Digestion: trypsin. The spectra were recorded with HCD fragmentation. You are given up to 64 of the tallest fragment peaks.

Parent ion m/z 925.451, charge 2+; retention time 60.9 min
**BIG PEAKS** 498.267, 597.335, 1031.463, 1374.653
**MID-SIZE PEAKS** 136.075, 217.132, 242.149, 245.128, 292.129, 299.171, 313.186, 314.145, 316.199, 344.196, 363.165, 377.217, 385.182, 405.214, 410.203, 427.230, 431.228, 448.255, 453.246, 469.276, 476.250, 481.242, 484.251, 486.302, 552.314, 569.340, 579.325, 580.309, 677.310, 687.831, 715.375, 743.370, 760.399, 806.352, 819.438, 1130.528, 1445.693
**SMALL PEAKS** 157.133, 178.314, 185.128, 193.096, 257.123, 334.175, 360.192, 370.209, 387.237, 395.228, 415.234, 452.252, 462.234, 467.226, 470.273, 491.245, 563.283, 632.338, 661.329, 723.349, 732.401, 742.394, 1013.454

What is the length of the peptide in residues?
18 residues.

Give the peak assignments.
491.245 [y5] | 677.310 [y7] | 806.352 [y8] | 1031.463 [y10] | 1130.528 [y11] | 1374.653 [y13] | 687.831 [y13²⁺] | 1445.693 [y14] | 723.349 [y14²⁺] | 185.128 [b2] | 242.149 [b3] | 405.214 [b4] | 476.250 [b5] | 819.438 [b8] | 1013.454 [y10-H2O] | 157.133 [a2] | 377.217 [a4] | 448.255 [a5] | 292.129 [internal GYA] | 334.175 [internal LGY] | 344.196 [internal PFV] | 415.234 [internal APFV] | 136.075 [imm. Y]

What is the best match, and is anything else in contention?
ALGYAPFVPQEGETEGGK
ID confidence: firm, 99%

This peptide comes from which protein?
DUF1479-domain-containing protein (AAT19DRAFT_11023, A0A2S9ZYM9, Rhodotorula toruloides), residues 473 to 490; number of other genes with the same peptide: 1.

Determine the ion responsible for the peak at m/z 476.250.
The peak at m/z 476.250 is assigned to b5, which represents the first 5 residues (ALGYA), charge 1+.

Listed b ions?
b2, b3, b4, b5 and b8.

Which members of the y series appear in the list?
y5, y7, y8, y10, y11, y13 and y14.